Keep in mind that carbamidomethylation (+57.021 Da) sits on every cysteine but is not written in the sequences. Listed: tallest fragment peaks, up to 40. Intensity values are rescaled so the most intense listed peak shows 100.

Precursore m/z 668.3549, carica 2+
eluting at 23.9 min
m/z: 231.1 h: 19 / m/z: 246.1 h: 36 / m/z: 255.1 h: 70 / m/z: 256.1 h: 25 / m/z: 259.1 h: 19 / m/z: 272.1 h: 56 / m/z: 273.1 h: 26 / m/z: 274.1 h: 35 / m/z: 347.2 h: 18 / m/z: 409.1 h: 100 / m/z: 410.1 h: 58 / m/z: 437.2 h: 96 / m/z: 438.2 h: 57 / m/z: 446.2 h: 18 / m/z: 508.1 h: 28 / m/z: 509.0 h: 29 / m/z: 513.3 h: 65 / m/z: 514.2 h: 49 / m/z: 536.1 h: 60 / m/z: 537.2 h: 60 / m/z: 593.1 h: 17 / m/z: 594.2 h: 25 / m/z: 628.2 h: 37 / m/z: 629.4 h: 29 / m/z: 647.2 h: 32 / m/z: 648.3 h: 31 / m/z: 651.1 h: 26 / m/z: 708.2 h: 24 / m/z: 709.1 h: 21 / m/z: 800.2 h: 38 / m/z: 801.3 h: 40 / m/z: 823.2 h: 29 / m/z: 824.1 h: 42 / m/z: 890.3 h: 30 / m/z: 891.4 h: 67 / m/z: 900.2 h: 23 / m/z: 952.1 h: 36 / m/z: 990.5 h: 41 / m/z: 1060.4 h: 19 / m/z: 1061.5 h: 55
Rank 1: KFAVGADGAGSTVR (confident)
Modified residues: none | Chemical formula: C57H94N18O19 | Backbone bonds with an ion: 5 of 13 | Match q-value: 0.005 | Species: Bacillus subtilis | Measured neutral mass: 1334.695 Da | Order not shown by the fragments: K1-F2, G5-D7, G8-T12, V13-R14
Peak identities: 259.1 (b(2)-NH3), 274.1 (y(2)), 347.2 (b(3)), 446.2 (b(4)), 647.2 (y(7)), 890.3 (y(10)), 1060.4 (y(12))

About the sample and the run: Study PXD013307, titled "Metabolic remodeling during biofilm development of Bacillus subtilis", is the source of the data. Sample: Bacillus subtilis subsp. subtilis NCIB 3610 = ATCC 6051 = DSM 10. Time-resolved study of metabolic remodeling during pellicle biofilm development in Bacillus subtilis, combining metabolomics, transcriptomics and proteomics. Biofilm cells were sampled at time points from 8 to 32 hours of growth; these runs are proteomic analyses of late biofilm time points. Sample conditions: strain: NCIB 3610; material: pellicle biofilm cells; time: 32 h. The peptides result from digestion with trypsin. Fragmented by HCD. Fragments were measured at unit resolution, so match them within 0.5 m/z.